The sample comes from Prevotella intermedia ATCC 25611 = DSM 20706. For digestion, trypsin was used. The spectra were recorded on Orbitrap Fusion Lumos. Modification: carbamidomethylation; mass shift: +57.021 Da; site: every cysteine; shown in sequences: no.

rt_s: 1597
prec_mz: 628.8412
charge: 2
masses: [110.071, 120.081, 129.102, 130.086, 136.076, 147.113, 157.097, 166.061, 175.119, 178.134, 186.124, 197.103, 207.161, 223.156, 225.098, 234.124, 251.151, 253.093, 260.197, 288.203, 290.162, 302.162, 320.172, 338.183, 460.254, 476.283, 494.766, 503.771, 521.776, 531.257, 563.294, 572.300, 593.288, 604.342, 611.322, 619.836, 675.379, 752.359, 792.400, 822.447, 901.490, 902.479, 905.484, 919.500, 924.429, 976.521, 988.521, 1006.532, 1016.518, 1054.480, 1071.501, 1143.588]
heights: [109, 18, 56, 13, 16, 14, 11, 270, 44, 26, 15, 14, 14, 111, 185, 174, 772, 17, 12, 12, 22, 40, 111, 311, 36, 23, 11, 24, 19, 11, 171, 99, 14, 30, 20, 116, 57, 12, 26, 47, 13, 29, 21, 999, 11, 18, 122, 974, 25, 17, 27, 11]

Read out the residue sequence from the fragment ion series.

The precursor's neutral mass is 1255.668 Da, given m/z 628.8412 and charge 2+.

y series, C-terminal residue first, counted from water plus a proton (19.018):
y1 175.119: +156.101 = R
y2 288.203: +113.084 = L/I
y4 476.283: +188.080 = a gap (could be G + M, or S + T, in either order)
y5 604.342: +128.059 = Q
y6 675.379: +71.037 = A
y7 822.447: +147.068 = F
y8 919.500: +97.053 = P
y9 1006.532: +87.032 = S
y10 1143.588: +137.056 = H
Subtracting the last y ion from MH+: 113.09 = L/I

b ladder, read from the N-terminal end, beginning with a proton (1.007):
b2 251.151: +250.144 = a gap (could be H + L/I, in either order)
b3 338.183: +87.032 = S

Result: LHSPFAQ[188.080]LR, incomplete where a mass is shown. Leu and Ile weigh the same, so both are written L.

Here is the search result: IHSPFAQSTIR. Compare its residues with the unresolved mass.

ST weighs 188.080, for the gap of 188.080.
The peptide's calculated mass is 1255.667 Da.

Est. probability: 0.99
Matched peaks: imm(H) 110.07; imm(F) 120.08; y1 175.12; int(HS-CO) 197.10; a2 223.16; int(HS) 225.10; b2 251.15; y2 288.20; b3-H2O 320.17; b3 338.18; y8^2+ 460.25; y4 476.28; y9-H2O^2+ 494.77; y9^2+ 503.77; int(PFAQS) 531.26; y10-H2O^2+ 563.29; y10^2+ 572.30; y5 604.34; parent-H2O^2+ 619.84; y6 675.38; y7 822.45; y8-H2O 901.49; y8-NH3 902.48; y8 919.50; y9-H2O 988.52; y9 1006.53; y10 1143.59